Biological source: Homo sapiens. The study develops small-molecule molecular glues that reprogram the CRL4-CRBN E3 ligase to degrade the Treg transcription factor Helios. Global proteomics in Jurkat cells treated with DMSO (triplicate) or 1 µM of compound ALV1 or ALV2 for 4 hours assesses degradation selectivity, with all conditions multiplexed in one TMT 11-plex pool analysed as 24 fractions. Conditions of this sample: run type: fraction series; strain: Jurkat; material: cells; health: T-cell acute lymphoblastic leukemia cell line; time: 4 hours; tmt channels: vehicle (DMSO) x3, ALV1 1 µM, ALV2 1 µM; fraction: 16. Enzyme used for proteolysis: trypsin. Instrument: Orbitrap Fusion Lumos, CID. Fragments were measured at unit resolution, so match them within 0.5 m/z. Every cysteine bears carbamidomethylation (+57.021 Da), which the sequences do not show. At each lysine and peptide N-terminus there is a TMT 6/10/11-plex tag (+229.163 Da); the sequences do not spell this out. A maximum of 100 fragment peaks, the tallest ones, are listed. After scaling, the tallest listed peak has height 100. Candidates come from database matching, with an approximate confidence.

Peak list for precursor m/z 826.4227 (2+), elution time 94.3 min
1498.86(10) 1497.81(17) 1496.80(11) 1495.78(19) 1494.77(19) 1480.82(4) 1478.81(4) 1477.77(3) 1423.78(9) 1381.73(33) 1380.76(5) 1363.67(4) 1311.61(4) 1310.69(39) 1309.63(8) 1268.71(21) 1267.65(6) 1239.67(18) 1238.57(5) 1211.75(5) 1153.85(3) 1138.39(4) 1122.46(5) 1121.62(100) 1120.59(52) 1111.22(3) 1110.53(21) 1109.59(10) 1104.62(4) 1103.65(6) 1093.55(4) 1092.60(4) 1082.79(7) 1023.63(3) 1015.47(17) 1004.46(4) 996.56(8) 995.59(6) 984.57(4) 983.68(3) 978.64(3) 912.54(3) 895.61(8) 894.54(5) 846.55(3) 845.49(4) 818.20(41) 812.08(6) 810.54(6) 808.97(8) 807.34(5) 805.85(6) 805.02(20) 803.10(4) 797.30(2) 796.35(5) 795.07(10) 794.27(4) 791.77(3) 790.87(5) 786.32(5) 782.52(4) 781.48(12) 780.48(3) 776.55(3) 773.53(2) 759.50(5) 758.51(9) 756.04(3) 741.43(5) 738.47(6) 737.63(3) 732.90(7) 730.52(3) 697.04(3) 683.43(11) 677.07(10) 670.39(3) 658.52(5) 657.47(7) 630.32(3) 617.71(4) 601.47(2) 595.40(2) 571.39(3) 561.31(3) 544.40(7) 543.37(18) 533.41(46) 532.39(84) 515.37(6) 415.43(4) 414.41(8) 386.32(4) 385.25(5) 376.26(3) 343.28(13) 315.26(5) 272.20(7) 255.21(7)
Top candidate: LAENTSCDFLPR [99%]
Modifications: only the fixed ones | Chemical formula: C68[13C]4H115N18[15N]O23S | Calculated monoisotopic mass: 1650.8238 Da | Share of listed intensity explained: 31% | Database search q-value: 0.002 | Protein match: ATR-interacting protein (ATRIP, Q8WXE1) | Observed mass: 1650.831 Da | Residues whose order the peaks leave open: C7-D8
Matched peaks: 255.21 [y2-NH3], 272.20 [y2], 315.26 [a1], 343.28 [b1], 385.25 [y3], 414.41 [b2], 532.39 [y4], 543.37 [b3], 544.40 [b3 13C], 657.47 [b4], 730.52 [a5], 741.43 [b5-NH3], 758.51 [b5], 759.50 [b5 13C], 845.49 [b6], 894.54 [y7], 995.59 [y8], 1109.59 [y9], 1120.59 [b8], 1238.57 [y10], 1239.67 [a9], 1267.65 [b9], 1309.63 [y11], 1363.67 [b10-NH3], 1380.76 [b10], 1477.77 [b11]